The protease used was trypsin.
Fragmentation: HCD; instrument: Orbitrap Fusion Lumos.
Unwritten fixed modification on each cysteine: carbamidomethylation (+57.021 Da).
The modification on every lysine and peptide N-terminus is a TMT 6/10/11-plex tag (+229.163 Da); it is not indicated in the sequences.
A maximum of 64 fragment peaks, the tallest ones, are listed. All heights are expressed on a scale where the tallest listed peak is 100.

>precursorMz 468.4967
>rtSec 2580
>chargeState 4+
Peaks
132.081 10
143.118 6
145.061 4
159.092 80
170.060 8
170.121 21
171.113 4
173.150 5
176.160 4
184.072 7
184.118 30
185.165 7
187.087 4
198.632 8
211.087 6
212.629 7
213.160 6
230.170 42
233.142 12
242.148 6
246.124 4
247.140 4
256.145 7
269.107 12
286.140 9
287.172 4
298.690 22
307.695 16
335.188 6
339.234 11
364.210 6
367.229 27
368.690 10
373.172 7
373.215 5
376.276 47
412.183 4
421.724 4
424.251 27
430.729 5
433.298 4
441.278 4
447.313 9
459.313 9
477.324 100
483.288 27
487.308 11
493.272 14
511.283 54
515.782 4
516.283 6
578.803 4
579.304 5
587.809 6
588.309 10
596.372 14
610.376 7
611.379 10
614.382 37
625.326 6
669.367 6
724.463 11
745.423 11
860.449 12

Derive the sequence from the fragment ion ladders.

At charge 4+, a precursor m/z of 468.4967 gives a neutral mass of 1869.958 Da.

For the y series, read from the C-terminus and start from water plus a proton (19.018):
y1 376.276: +357.258 = K(+229.16)
y2 477.324: +101.048 = T
y3 614.382: +137.058 = H
y4 745.423: +131.041 = M
y5 860.449: +115.026 = D
How far from the last y ion to MH+? 1010.52 = a stretch that the mass alone does not identify

The b ladder begins at 1.007 (a proton) and is read from the N-terminus:
b1 367.229: +366.222 = H with the terminal +229.16
b2 424.251: +57.022 = G
b3 511.283: +87.032 = S

From b 511.283, y 860.449 and the neutral mass: 500.24 = a stretch that the mass alone does not identify

Combined: HGS{500.24}DMHTK. These steps give only the mass of each gap.

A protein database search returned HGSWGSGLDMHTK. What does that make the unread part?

WGSGL weighs 500.238, for the gap of 500.24.
The peptide's calculated mass is 1869.956 Da.

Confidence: almost certain, 99%
Peaks accounted for: internal GL-CO (143.118) | internal GS (145.061) | Imm-W (159.092) | internal GL (171.113) | b1++ (184.118) | b2++ (212.629) | intact tag (230.170) | b3-H2O++ (247.140) | b3++ (256.145) | internal MH (269.107) | internal GLD (286.140) | y3-H2O++ (298.690) | y3++ (307.695) | a1 (339.234) | y4-H2O++ (364.210) | b1 (367.229) | b5-H2O++ (368.690) | internal SGLD (373.172) | y4++ (373.215) | y1 (376.276) | y5-H2O++ (421.724) | b2 (424.251) | y5++ (430.729) | y2-H2O (459.313) | y2 (477.324) | a3 (483.288) | b3-H2O (493.272) | b3 (511.283) | y7++ (515.782) | y9-H2O++ (578.803) | y9-H2O++ isotope (579.304) | y9++ (587.809) | y3-H2O (596.372) | y3 (614.382) | y4 (745.423) | y5 (860.449)